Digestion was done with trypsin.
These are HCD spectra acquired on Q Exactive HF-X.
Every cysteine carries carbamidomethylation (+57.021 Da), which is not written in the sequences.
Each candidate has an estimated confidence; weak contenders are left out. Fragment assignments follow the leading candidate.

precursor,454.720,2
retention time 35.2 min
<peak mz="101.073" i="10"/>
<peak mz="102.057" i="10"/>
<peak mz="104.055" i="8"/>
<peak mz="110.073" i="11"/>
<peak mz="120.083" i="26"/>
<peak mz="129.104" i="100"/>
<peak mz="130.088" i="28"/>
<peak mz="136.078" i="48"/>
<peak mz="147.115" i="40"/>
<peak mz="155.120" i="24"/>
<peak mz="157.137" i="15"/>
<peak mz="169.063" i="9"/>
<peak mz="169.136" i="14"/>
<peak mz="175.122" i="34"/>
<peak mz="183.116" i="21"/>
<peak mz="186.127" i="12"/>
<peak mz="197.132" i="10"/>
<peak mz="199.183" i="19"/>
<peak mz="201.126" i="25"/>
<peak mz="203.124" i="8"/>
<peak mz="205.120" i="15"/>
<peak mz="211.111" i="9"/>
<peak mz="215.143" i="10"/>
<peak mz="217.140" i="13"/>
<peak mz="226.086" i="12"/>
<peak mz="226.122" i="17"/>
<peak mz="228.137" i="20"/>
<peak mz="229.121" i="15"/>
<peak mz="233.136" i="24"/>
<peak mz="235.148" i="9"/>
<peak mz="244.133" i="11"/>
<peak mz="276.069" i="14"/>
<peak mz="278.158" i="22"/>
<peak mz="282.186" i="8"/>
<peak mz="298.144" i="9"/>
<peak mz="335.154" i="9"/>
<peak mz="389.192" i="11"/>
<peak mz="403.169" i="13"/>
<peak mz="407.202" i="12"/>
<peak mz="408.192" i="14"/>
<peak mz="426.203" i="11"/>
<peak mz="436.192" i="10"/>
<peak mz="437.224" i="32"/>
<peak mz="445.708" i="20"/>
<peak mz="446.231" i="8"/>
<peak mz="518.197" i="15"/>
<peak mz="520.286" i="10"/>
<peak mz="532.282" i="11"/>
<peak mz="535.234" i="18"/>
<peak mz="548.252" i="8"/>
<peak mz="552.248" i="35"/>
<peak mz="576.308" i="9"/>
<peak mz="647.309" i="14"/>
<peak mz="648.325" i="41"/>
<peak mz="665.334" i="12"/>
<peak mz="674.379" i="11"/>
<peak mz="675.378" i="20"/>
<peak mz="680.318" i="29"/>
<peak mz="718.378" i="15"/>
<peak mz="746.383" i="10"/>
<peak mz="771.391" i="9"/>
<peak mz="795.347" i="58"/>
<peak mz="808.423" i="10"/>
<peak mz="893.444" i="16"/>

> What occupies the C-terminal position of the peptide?
Lysine, K.

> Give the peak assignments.
- 129.104: y1-H2O
- 795.347: y6
- 147.115: y1
- 680.318: y5
- 130.088: y1-NH3
- 201.126: a2
- 278.158: y2
- 229.121: b2
- 518.197: internal-DCIE
- 403.169: internal-CIE
- 407.202: y3
- 389.192: y3-H2O
- 520.286: y4
- 102.057: imm. E
- 211.111: b2-H2O
- 104.055: imm. M

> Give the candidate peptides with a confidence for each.
IDCIEMK [99%]

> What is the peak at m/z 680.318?
Ion y5 is the peak at m/z 680.318: the last 5 residues (CIEMK), charge 1+.

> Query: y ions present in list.
y1, y2, y3, y4, y5 and y6.

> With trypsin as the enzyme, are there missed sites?
Count: 0.

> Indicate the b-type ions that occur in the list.
b2.